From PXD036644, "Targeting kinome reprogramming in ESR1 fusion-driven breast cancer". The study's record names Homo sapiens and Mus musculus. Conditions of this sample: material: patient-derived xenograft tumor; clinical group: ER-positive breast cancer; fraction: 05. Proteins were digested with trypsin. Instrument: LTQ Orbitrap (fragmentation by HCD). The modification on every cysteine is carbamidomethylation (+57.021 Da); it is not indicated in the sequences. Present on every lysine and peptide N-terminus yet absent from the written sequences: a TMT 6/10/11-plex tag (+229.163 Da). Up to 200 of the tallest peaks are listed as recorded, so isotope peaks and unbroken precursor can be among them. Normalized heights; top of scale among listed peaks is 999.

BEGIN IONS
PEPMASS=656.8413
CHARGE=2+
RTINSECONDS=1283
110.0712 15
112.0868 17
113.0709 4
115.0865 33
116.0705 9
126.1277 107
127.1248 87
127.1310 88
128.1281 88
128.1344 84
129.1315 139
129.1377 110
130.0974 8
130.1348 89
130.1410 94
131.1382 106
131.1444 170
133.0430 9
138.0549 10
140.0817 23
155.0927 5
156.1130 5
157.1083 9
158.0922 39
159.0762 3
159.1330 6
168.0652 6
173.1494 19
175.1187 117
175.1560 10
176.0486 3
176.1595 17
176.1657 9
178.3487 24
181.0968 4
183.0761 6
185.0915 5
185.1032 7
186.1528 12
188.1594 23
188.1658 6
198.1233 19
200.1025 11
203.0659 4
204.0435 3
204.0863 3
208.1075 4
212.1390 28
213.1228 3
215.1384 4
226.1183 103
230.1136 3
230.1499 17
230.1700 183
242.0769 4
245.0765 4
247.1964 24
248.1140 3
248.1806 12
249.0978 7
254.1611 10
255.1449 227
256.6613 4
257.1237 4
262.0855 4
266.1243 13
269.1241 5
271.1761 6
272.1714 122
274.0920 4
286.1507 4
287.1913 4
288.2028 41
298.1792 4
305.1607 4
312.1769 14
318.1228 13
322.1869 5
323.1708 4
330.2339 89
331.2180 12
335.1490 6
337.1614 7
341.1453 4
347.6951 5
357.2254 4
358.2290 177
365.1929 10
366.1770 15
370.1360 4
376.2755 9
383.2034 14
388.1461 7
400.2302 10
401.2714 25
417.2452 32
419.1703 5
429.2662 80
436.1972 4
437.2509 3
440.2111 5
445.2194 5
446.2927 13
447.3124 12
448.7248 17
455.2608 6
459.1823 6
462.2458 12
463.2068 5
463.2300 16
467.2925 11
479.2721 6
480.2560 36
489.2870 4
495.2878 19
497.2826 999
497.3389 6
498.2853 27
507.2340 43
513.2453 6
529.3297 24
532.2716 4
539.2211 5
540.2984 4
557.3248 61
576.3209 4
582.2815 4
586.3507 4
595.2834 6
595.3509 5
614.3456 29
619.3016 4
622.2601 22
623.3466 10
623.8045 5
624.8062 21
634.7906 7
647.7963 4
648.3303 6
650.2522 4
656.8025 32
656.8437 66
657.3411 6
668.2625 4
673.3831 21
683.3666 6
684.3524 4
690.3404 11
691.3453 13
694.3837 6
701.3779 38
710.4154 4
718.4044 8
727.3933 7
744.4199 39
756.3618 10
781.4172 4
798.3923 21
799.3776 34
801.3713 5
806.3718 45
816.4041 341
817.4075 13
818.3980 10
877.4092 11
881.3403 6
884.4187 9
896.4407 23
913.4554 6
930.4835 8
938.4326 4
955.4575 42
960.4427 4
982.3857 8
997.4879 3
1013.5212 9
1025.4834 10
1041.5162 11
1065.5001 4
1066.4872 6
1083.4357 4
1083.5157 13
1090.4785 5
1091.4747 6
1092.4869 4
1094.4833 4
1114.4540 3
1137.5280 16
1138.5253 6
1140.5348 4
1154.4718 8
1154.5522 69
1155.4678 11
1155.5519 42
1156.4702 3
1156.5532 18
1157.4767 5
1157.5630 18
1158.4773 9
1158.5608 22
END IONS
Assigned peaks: 175.1187 = y1 +R, 272.1714 = y2 +P, 400.2302 = y3 +Q, 497.2826 = y4 +P, 756.3618 = y7 +GSD, 884.4187 = y8 +Q, 955.4575 = y9 +A, 358.2290 = b1 +Q, 429.2662 = b2 +A, 557.3248 = b3 +Q, 614.3456 = b4 +G, 701.3779 = b5 +S, 816.4041 = b6 +D, 913.4554 = b7 +P, 1041.5162 = b8 +Q, 157.1083 = y1-H2O, 158.0922 = y1-NH3, 254.1611 = y2-H2O, 255.1449 = y2-NH3, 383.2034 = y3-NH3, 479.2721 = y4-H2O, 480.2560 = y4-NH3, 595.2834 = y5-NH3, 938.4326 = y9-NH3, 540.2984 = b3-NH3, 683.3666 = b5-H2O, 684.3524 = b5-NH3, 798.3923 = b6-H2O, 799.3776 = b6-NH3, 330.2339 = a1, 401.2714 = a2, 529.3297 = a3, 586.3507 = a4, 673.3831 = a5, 1013.5212 = a8, 648.3303 = prec-NH3 2+, 656.8437 = prec 2+, 198.1233 = PQ-CO internal, 200.1025 = AQ internal, 203.0659 = SD internal, 226.1183 = PQ internal, 257.1237 = AQG internal, 323.1708 = PQP internal, 341.1453 = DPQ internal, 388.1461 = QGSD internal, 112.0868 = immonium R-NH3, 230.1700 = intact tag, 126.1277 = reporter, 127.1248 = reporter, 127.1310 = reporter, 128.1281 = reporter, 128.1344 = reporter, 129.1315 = reporter, 129.1377 = reporter, 130.1348 = reporter, 130.1410 = reporter, 131.1382 = reporter, 131.1444 = reporter, 498.2853 = y4 isotope, 657.3411 = prec 2+ isotope, 817.4075 = b6 isotope
Candidates: {"QAQGSDPQPR": 0.99}
Elemental formula: C51[13C]4H90N17[15N]O19 | Error: -4.1 ppm | Intensity explained: 74% | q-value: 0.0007 | Protein match: Sphingomyelin phosphodiesterase 4 (Smpd4, Q6ZPR5)